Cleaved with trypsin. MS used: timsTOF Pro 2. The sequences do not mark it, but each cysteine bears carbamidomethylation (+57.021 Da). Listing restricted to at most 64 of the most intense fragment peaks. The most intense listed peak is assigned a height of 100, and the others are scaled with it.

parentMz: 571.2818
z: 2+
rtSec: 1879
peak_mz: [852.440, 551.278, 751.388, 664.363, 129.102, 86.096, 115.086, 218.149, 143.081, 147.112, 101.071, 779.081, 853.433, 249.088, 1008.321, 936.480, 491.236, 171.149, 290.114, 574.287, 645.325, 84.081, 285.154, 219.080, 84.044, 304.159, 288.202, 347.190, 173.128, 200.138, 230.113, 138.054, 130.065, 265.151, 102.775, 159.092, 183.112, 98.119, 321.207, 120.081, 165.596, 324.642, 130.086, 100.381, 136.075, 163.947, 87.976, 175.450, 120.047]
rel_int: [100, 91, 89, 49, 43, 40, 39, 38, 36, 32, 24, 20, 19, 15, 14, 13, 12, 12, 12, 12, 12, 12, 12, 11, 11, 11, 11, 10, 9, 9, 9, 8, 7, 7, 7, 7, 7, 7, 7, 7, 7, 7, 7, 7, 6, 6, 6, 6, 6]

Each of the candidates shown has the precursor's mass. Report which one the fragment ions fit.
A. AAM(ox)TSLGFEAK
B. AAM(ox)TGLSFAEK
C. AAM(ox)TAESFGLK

A; AAM(ox)TSLGFEAK. Per candidate, the matched b and y ions number 9 for A, 6 for B and 5 for C.

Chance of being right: 99%
Peak labels: imm(E-H2O) = 84.044, imm(K-NH3) = 84.081, imm(L/I) = 86.096, a2 = 115.086, imm(F) = 120.081, y1-H2O = 129.102, y1-NH3 = 130.086, b2 = 143.081, y1 = 147.112, y2-H2O = 200.138, y2 = 218.149, int. AM(ox) = 219.080, int. M(ox)T = 249.088, b3 = 290.114, y3 = 347.190, y9-H2O++ = 491.236, y5 = 551.278, y6 = 664.363, y7 = 751.388, y8 = 852.440